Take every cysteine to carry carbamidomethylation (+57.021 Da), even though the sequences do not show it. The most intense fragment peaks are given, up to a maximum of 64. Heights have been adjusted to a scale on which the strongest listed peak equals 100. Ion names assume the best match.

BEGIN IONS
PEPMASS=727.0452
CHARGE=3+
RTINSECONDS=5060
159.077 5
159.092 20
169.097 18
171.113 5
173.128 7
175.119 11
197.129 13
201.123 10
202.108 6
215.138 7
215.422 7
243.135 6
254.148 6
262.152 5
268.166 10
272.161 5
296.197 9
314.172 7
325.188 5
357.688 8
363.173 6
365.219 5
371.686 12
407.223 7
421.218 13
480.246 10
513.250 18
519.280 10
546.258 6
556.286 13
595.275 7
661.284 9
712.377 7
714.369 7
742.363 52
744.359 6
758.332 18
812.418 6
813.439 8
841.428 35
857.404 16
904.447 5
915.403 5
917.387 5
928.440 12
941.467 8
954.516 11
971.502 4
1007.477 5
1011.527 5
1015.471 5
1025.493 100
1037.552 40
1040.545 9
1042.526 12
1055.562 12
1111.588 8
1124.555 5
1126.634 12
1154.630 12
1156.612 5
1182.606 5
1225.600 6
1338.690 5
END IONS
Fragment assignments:
| m/z | ion |
|---|---|
| 365.22 | y3 +FAK |
| 480.25 | y4 +D |
| 595.28 | y5 +D |
| 758.33 | y6 +Y |
| 857.40 | y7 +V |
| 928.44 | y8 +A |
| 1025.49 | y9 +P |
| 513.25 | y9++ |
| 1124.56 | y10 +V |
| 1225.60 | y11 +T |
| 1338.69 | y12 +L |
| 812.42 | y14++ +WV |
| 556.29 | b5 |
| 742.36 | b6 +W |
| 371.69 | b6++ |
| 841.43 | b7 +V |
| 421.22 | b7++ |
| 954.52 | b8 +L |
| 1055.56 | b9 +T |
| 1154.63 | b10 +V |
| 201.12 | y2-NH3 |
| 1007.48 | y9-H2O |
| 363.17 | b6-NH3++ |
| 1037.55 | b9-H2O |
| 519.28 | b9-H2O++ |
| 714.37 | a6 |
| 813.44 | a7 |
| 1126.63 | a10 |
| 169.10 | int(PA) |
| 171.11 | int(AV) |
| 197.13 | int(VP) |
| 215.14 | int(LT) |
| 268.17 | int(VPA) |
| 546.26 | int(PAVYD) |
| 661.28 | int(PAVYDD) |
| 159.09 | Imm-W |
Candidate: ARDVNWVLTVPAVYDDFAK
Confidence in the match: near certain, 99%
PTMs: none | Calculated monoisotopic mass: 2178.1110 Da | Error: +1.3 ppm | Matched intensity: 75% | Cleavages seen: 12 of 18 | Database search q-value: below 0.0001 | From protein: Heat shock protein 70 (Hsp, D7FKB7) | Species: Ectocarpus siliculosus | Order not fixed by the main ion series: A1-N5, F17-K19

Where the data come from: Material from Ectocarpus siliculosus was analysed. The sample: strain: Ec32; material: histones from isolated nuclei; extract: acid-extracted histones, SDS-PAGE gel band, protease digest. Protease for the digest: trypsin. For these measurements the instrument was Q Exactive HF-X and fragmentation was done by HCD.